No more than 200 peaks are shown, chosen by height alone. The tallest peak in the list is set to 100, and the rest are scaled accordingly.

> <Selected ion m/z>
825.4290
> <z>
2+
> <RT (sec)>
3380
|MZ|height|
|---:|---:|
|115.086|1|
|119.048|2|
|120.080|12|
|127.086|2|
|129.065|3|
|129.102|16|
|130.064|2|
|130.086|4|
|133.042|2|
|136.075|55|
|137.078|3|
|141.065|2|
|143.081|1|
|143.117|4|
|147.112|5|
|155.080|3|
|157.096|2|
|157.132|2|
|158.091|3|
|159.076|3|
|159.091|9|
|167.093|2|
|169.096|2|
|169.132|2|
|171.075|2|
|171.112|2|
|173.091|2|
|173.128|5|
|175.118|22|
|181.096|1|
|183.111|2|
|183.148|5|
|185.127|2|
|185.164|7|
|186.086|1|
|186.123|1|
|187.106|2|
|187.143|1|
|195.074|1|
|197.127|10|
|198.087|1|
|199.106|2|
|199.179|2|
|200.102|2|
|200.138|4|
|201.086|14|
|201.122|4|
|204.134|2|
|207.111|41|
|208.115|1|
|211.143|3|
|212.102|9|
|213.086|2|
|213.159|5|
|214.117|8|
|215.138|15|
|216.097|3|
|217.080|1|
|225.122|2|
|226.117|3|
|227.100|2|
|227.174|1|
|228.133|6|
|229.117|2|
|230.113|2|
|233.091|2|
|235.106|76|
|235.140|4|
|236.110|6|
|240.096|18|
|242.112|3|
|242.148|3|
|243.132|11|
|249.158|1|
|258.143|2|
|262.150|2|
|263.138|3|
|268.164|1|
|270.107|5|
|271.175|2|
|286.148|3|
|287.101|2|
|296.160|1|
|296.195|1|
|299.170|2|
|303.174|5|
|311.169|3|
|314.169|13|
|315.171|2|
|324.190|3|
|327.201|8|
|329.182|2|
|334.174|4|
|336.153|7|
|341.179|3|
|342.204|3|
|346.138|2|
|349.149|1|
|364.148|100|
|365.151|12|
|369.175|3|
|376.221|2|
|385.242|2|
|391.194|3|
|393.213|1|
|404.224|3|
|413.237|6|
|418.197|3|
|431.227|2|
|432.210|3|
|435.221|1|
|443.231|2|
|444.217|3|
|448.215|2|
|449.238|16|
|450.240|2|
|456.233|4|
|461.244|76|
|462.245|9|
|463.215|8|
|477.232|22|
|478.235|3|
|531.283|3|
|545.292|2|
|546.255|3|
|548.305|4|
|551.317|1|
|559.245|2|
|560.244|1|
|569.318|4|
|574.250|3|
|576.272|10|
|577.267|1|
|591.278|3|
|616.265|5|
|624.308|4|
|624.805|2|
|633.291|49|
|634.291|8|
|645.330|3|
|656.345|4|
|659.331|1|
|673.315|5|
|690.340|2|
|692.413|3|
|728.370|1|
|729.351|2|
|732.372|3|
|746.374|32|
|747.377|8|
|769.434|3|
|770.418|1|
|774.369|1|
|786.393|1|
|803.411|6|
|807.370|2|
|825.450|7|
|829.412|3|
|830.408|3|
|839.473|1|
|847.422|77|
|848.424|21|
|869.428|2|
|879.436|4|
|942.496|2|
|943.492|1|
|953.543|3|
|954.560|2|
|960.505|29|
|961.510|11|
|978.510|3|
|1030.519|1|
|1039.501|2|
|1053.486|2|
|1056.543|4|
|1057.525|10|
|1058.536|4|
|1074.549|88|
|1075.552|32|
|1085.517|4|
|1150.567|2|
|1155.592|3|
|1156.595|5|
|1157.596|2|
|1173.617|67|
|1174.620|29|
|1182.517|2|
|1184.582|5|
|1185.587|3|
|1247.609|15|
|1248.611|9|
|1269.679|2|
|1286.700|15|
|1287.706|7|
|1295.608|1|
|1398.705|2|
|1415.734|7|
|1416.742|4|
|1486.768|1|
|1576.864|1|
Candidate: YAEIVNLTLGDGTQR
Assignment confidence: secure, 99%
Molecular formula: C71H116N20O25 | Theoretical neutral mass: 1648.8420 Da | Explained intensity: 77% | Cleavages seen: 14 of 14 | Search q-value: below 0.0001 | Protein match: Vacuolar proton pump subunit B (PHATRDRAFT_24978, B7FQQ8) | Taxon: Phaeodactylum tricornutum | Precursor neutral mass: 1648.843 Da
Interpreted peaks: b3+ at 364.148, y10+ at 1074.549, y8+ at 847.422, y4+ at 461.244, b2+ at 235.106, y11+ at 1173.617, Imm-Y at 136.075, y6+ at 633.291, a2+ at 207.111, y7+ at 746.374, y10+ iso1 at 1075.552, y11+ iso1 at 1174.620, y9+ at 960.505, b4+ at 477.232, y1+ at 175.118, y8+ iso1 at 848.424, a4+ at 449.238, y12+ at 1286.700, LT internal at 215.138, AE internal at 201.086, AEI internal at 314.169, b3+ iso1 at 365.151, y9+ iso1 at 961.510, EI internal at 243.132, LT-H2O internal at 197.127, y10-NH3+ at 1057.525, y5+ at 576.272, y4+ iso1 at 462.245, TQ-H2O internal at 212.102, IVN internal at 327.201, y7+ iso1 at 747.377, VN internal at 214.117, y6+ iso1 at 634.291, a3+ at 336.153, y12+ iso1 at 1287.706, y13+ at 1415.734, IV-CO internal at 185.164, NL internal at 228.133, AEIV internal at 413.237, b2+ iso1 at 236.110, y11-NH3+ at 1156.595, IV internal at 213.159, b6-NH3+ at 673.315, y6-NH3+ at 616.265, y2+ at 303.174, y10-H2O+ at 1056.543, y13+ iso1 at 1416.742, NL-CO internal at 200.138, LG-CO internal at 143.117, y10-NH3+ iso1 at 1058.536, y2-NH3+ at 286.148, NLT-H2O internal at 311.169, y3+ at 404.224, b4+ iso1 at 478.235, Imm-Y iso1 at 137.078, y8-H2O+ at 829.412, y1-NH3+ at 158.091, y4-NH3+ at 444.217, GT internal at 159.076, b6+ at 690.340, TQ internal at 230.113, EI-H2O internal at 225.122, LTLG internal at 385.242, y7-NH3+ at 729.351, NLT internal at 329.182, y9-H2O+ at 942.496, y13-NH3+ at 1398.705, b3-H2O+ at 346.138, AE-CO internal at 173.091, AEI internal iso1 at 315.171, a4+ iso1 at 450.240, y11-NH3+ iso1 at 1157.596, GT-H2O internal at 141.065, y5-NH3+ at 559.245, y4-H2O+ at 443.231, y12-NH3+ at 1269.679, LG internal at 171.112, y7-H2O+ at 728.370, y5-NH3+ iso1 at 560.244, y9-H2O+ iso1 at 943.492, a2+ iso1 at 208.115, y14+ at 1486.768, AEI-H2O internal at 296.160, VN-CO internal at 186.123, LT-CO internal at 187.143, b7-NH3+ at 786.393

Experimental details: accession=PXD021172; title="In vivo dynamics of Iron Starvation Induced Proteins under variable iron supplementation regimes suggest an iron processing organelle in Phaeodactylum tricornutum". The sample originates from Phaeodactylum tricornutum. The sample: material: cells. Protease for the digest: trypsin. Instrument for these spectra: Q Exactive Plus.